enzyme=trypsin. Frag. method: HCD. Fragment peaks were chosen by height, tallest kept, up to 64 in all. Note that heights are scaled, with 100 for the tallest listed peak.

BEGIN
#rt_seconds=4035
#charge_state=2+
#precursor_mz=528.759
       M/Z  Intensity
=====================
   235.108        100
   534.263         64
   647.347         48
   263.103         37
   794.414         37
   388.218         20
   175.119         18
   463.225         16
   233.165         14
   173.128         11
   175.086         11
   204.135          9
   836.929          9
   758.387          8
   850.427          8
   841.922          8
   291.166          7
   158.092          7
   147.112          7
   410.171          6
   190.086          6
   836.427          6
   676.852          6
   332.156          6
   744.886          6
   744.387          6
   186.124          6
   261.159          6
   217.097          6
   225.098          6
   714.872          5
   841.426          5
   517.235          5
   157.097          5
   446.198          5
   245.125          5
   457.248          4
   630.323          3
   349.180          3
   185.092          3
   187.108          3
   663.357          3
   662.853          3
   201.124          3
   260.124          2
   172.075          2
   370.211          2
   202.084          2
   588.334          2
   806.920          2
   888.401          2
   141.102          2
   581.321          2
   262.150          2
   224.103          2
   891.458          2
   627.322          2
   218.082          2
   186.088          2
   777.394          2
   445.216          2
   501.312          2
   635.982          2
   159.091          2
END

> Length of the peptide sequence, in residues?
Number of residues: 9.

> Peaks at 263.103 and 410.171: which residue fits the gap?
Measured gap 147.068 versus residue mass 147.068: a match to phenylalanine (F).

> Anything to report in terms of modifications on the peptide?
No, nothing to report.

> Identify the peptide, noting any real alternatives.
- DFFLANSSR, probability 99%

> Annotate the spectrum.
* 235.108 = a2
* 534.263 = y5
* 647.347 = y6
* 263.103 = b2
* 794.414 = y7
* 175.119 = y1
* 463.225 = y4
* 233.165 = int FL-28
* 158.092 = y1-17
* 410.171 = b3
* 332.156 = y3-17
* 261.159 = int FL
* 517.235 = y5-17
* 446.198 = y4-17
* 245.125 = y2-17
* 630.323 = y6-17
* 349.180 = y3
* 202.084 = int NS
* 262.150 = y2
* 186.088 = int AN
* 777.394 = y7-17
* 445.216 = y4-18

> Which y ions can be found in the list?
y1, y2, y3, y4, y5, y6 and y7.

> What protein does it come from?
Calpain-1 catalytic subunit (CAPN1, A0A9L0T9Z7), residues 478 to 486.

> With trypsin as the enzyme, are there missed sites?
Missed cleavages: none.

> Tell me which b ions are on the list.
b2 and b3.